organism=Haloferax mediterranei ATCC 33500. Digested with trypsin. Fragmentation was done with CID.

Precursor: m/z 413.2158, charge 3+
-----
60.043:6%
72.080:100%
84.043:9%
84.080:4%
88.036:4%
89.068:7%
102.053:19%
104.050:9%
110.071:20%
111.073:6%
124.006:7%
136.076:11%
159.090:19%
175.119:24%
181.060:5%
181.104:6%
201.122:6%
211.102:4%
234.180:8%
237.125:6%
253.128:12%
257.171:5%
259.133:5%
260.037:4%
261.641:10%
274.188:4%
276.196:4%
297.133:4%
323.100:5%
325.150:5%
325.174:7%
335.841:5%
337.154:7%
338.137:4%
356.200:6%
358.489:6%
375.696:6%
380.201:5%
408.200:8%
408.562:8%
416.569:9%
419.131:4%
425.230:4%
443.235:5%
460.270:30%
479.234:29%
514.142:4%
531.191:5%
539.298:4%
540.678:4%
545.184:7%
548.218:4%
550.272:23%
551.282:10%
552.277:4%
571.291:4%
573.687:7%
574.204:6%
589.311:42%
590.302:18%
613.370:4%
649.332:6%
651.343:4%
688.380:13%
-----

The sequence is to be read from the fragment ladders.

At charge 3+, a precursor m/z of 413.2158 gives a neutral mass of 1236.626 Da.

Stepping through the y ions from the C-terminus, beginning from water plus a proton (19.018):
y1 175.119: +156.101 = R
y2 274.188: +99.069 = V
y3 460.270: +186.082 = W
y4 589.311: +129.041 = E
y5 688.380: +99.069 = V
Whole peptide (MH+) minus the last y ion: 549.25 = residues not identified by this step

Take a proton (1.007) as the start and read the b series from the N-terminus:
b? 408.200: +407.193 = residues not identified by this step
b? 479.234: +71.034 = A
b? 550.272: +71.038 = A
b? 649.332: +99.060 = V

These steps get as far as {407.193}AAVEWVR, leaving the gaps open.

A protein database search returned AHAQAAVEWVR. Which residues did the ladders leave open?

AHAQ weighs 407.192, for the gap of 407.193.
The whole peptide comes to 1236.636 Da, against 1236.626 measured.

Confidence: 90%
Peak identities: 72.080 is immonium V, 84.043 is immonium E-H2O, 110.071 is immonium H, 159.090 is immonium W, 175.119 is y1+, 274.188 is y2+, 325.174 is b7++, 380.201 is a4+, 408.200 is b4+, 443.235 is y3-NH3+, 460.270 is y3+, 479.234 is b5+, 550.272 is b6+, 571.291 is y4-H2O+, 589.311 is y4+, 649.332 is b7+, 688.380 is y5+